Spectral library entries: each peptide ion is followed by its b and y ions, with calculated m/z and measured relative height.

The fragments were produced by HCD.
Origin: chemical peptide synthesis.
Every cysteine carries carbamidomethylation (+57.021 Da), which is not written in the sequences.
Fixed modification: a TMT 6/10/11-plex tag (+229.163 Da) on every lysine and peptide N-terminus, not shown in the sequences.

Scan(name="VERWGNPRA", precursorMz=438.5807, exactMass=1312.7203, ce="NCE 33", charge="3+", mz=np.array([307.695,329.239,343.209,428.730,429.245,457.252,458.281,486.267,493.252,514.273,534.793,700.353]), intensity=np.array([0.522,0.174,0.391,0.304,0.261,0.174,0.261,1.000,0.087,0.522,0.087,0.217]), ann=["b3++","b1","y3","y7++","b5++","y4","b2","b6++","y8++","y5","b7++","y6"])

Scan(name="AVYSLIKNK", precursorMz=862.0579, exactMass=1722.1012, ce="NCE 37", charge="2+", mz=np.array([301.207,376.276,400.276,490.319,537.376,563.339,580.892,617.402,650.371,662.424,674.424,711.958,763.455,847.577,876.539,960.661,1073.745,1160.777,1233.797,1323.840,1347.840,1422.908]), intensity=np.array([1.000,0.530,0.800,0.440,0.050,0.320,0.110,0.110,0.510,0.090,0.120,0.140,0.490,0.530,0.340,0.290,0.170,0.280,0.150,0.310,0.100,0.210]), ann=["b1","y1","b2","y2","y5++","b3","y6++","b7++","b4","y7++","b8++","y8++","b5","y3","b6","y4","y5","y6","b7","y7","b8","y8"])

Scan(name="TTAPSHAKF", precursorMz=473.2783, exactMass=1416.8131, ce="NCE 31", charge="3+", mz=np.array([166.086,331.218,366.224,412.727,432.266,448.245,458.266,503.303,523.344,594.381,600.355,687.387,731.440,818.472,915.525]), intensity=np.array([0.030,0.040,0.320,0.310,0.120,0.160,0.110,0.650,0.580,1.000,0.040,0.860,0.120,0.140,0.060]), ann=["y1","b1","y4++","b6++","b2","b7++","y6++","b3","y2","y3","b4","b5","y4","y5","y6"])

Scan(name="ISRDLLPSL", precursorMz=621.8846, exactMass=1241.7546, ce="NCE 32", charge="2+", mz=np.array([132.102,219.134,316.187,343.254,351.211,407.753,429.271,430.286,464.295,512.821,556.337,586.387,701.414,814.498,900.515,927.582]), intensity=np.array([0.014,0.095,1.000,0.081,0.432,0.176,0.041,0.027,0.581,0.284,0.311,0.014,0.068,0.068,0.068,0.324]), ann=["y1","y2","y3","b1","b4++","b5++","y4","b2","b6++","b7++","b8++","b3","b4","b5","y8","b6"])

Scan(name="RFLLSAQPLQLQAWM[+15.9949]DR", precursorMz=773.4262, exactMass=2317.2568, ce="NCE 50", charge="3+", mz=np.array([175.119,193.639,267.173,290.146,323.716,380.258,386.271,423.774,437.181,459.292,523.321,533.340,571.848,646.424,759.508,846.540,917.577,941.549,1045.636]), intensity=np.array([1.000,0.220,0.130,0.190,0.170,0.150,0.380,0.340,0.020,0.160,0.340,0.120,0.020,0.200,0.140,0.310,0.300,0.040,0.200]), ann=["y1","b1++","b2++","y2","b3++","b4++","b1","b5++","y3","b6++","b7++","b2","b8++","b3","b4","b5","b6","b14++","b7"])

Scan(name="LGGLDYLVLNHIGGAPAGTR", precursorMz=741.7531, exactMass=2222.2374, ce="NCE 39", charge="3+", mz=np.array([175.119,333.188,343.254,400.276,457.297,468.754,501.278,525.776,570.381,572.315,582.318,629.337,685.408,686.358,712.909,799.442,826.472,848.472,936.501,961.556,1050.544,1060.624,1163.628,1173.708,1262.696,1287.751]), intensity=np.array([0.100,0.020,0.080,0.020,0.040,0.080,0.140,0.020,0.050,0.040,0.010,0.100,0.570,1.000,0.090,0.440,0.010,0.490,0.140,0.410,0.130,0.230,0.070,0.070,0.020,0.100]), ann=["y1","y3","b1","b2","b3","y10++","y5","y11++","b4","y6","y12++","y7","b5","y8","b11++","y9","b14++","b6","y10","b7","y11","b8","y12","b9","y13","b10"])

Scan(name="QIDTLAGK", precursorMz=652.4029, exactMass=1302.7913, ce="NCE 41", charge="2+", mz=np.array([358.229,376.276,433.297,471.313,504.334,586.340,617.418,687.387,718.466,800.472,833.493,871.509,928.530,946.577]), intensity=np.array([1.000,0.590,0.540,0.250,0.600,0.860,0.270,0.410,0.360,0.330,0.300,0.260,0.130,0.350]), ann=["b1","y1","y2","b2","y3","b3","y4","b4","y5","b5","y6","b6","b7","y7"])

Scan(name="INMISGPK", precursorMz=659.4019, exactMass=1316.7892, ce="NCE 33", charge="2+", mz=np.array([343.254,376.276,457.297,473.328,530.350,588.338,617.382,701.422,730.466,788.454,845.475,861.507,942.528,975.549]), intensity=np.array([0.660,0.100,0.380,0.370,0.480,0.610,1.000,0.600,0.360,0.310,0.190,0.180,0.020,0.590]), ann=["b1","y1","b2","y2","y3","b3","y4","b4","y5","b5","b6","y6","b7","y7"])

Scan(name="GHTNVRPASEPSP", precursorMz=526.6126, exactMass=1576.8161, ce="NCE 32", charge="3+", mz=np.array([116.071,203.103,300.155,424.251,447.759,527.270,531.804,575.320,639.341,639.841,688.368,731.884]), intensity=np.array([0.430,0.040,0.040,0.010,0.030,0.050,0.020,0.060,0.040,1.000,0.110,0.690]), ann=["y1","y2","y3","b2","b6++","y10++","b8++","b9++","b4","b10++","b11++","b12++"])

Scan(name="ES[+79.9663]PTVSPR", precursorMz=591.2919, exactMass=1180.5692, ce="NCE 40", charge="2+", mz=np.array([175.119,272.172,280.164,328.690,359.204,458.272,526.211,559.320,656.373,724.312,823.380]), intensity=np.array([0.500,0.340,0.030,0.050,0.250,0.100,0.150,0.120,1.000,0.080,0.060]), ann=["y1","y2","y5++","y6++","y3","y4","b2","y5","y6","b4","b5"])